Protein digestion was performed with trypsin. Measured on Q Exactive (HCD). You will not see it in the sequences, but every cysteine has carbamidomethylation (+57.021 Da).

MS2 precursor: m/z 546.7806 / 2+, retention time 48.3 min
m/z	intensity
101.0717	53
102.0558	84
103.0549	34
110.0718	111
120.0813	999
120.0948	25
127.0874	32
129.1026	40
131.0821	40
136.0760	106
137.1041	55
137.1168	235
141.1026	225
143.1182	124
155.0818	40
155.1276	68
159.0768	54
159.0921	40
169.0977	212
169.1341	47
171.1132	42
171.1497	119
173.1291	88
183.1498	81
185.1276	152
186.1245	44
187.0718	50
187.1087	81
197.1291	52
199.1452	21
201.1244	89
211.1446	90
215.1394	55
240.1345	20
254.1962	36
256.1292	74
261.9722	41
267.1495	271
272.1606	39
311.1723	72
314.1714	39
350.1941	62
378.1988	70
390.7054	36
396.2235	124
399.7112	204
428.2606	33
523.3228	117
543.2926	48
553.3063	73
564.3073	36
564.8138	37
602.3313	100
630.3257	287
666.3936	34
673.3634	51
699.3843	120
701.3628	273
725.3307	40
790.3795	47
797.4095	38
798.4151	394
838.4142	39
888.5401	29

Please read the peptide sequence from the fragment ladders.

A precursor at m/z 546.7806 with charge 2+ means a neutral mass of 1091.547 Da.

y ladder (C-terminus first), start = water + proton (19.018):
y1 185.1276: +166.1098 = R(+10.01)
y3 396.2235: +211.0959 = possibly N + P
y4 543.2926: +147.0691 = F
y5 630.3257: +87.0331 = S
y6 701.3628: +71.0371 = A
y7 798.4151: +97.0523 = P
Last y ion to MH+: 294.14 = a mass that would fit F + F

What the steps support is {294.14}PASF{211.0959}R[+10.0083]; they leave the rest open.

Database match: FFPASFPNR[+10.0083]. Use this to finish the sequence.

Gap 294.14 -> FF (294.137)
Gap 211.0959 -> PN (211.096)
Whole peptide: calculated 1091.543 Da, measured 1091.547.

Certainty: 99%
Annotation: 120.0813 imm. F, 131.0821 internal AS-CO, 141.1026 internal PA-CO, 159.0768 internal AS, 169.0977 internal PA, 185.1276 y1, 256.1292 internal PAS, 267.1495 a2, 390.7054 y7-H2O++, 396.2235 y3, 399.7112 y7++, 543.2926 y4, 630.3257 y5, 701.3628 y6, 798.4151 y7